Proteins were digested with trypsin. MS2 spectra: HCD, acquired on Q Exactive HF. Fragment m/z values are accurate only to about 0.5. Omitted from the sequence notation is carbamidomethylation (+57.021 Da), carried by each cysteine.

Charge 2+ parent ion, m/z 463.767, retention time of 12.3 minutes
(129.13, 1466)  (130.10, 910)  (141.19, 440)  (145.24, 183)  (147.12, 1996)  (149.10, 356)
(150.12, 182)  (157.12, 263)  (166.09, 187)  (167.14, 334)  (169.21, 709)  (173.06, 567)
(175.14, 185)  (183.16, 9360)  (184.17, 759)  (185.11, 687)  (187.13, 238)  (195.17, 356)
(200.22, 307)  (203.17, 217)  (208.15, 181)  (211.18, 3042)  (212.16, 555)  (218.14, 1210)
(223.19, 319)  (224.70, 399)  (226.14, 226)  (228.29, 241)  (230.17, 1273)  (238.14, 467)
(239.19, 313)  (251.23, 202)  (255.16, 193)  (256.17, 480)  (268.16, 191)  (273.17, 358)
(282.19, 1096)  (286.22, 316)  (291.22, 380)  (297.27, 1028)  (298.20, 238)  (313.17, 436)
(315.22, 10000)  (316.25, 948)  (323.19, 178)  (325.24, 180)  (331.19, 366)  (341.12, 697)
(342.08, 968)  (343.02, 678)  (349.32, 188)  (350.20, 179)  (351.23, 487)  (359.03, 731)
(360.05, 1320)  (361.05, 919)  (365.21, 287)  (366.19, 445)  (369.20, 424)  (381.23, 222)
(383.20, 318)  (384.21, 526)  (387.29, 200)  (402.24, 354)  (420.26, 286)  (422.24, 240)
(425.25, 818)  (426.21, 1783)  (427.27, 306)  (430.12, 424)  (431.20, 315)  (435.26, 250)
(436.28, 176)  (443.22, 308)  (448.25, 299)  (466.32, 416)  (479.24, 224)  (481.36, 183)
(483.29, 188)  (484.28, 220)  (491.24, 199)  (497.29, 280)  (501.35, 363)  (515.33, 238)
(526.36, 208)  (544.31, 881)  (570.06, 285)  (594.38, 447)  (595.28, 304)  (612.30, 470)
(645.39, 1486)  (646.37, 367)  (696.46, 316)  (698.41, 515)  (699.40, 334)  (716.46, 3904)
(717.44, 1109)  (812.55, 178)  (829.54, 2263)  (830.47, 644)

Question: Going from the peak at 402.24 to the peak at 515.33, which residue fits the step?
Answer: Observed difference: 113.09. Matching residue: leucine or isoleucine (L/I). Residue mass: 113.08.

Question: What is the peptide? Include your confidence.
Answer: {"SGVASLPPAK": "high, 90%"}

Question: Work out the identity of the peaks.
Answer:
m/z 129.13: y(1)-H2O
m/z 147.12: y(1)
m/z 218.14: y(2)
m/z 226.14: b(3)-H2O
m/z 297.27: b(4)-H2O or y(3)-H2O
m/z 315.22: y(3) or b(4)
m/z 342.08: y(7)++
m/z 384.21: b(5)-H2O
m/z 402.24: b(5)
m/z 497.29: b(6)-H2O
m/z 515.33: b(6)